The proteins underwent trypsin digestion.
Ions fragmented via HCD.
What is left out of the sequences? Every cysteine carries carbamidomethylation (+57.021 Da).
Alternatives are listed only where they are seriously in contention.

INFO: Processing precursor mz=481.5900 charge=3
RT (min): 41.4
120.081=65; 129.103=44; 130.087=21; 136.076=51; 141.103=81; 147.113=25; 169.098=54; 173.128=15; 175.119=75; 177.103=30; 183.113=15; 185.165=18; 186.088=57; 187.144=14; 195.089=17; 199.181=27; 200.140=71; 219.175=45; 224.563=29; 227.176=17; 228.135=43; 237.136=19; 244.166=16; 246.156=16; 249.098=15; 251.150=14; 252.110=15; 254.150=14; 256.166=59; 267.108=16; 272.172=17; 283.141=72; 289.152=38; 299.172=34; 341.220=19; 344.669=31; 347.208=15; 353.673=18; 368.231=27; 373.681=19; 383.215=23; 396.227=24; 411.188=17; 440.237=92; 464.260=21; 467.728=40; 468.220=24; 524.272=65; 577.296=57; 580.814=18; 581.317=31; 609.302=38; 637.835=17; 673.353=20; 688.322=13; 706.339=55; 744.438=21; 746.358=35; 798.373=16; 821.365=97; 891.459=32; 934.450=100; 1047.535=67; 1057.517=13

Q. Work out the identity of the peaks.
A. 175.119 = y1, 246.156 = y2, 383.215 = y3, 440.237 = y4, 577.296 = y5, 289.152 = y5^2+, 706.339 = y6, 353.673 = y6^2+, 821.365 = y7, 411.188 = y7^2+, 934.450 = y8, 467.728 = y8^2+, 1047.535 = y9, 524.272 = y9^2+, 580.814 = y10^2+, 637.835 = y11^2+, 673.353 = y12^2+, 169.098 = b2, 283.141 = b3, 396.227 = b4, 688.322 = y6-18, 344.669 = y6-18^2+, 141.103 = a2, 368.231 = a4, 186.088 = internal-AN, 195.089 = internal-HG, 199.181 = internal-IL-28, 200.140 = internal-NI-28, 227.176 = internal-IL, 228.135 = internal-NI, 249.098 = internal-EH-18, 267.108 = internal-EH, 299.172 = internal-ANI, 341.220 = internal-NIL

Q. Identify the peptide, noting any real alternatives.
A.
- PANILLDEHGHAR 0.99

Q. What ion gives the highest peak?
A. The peak at m/z 934.450 is y8: the last 8 residues (LDEHGHAR), charge 1+.

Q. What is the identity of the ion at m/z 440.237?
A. m/z 440.237: y4, the last 4 residues (GHAR), charge 1+.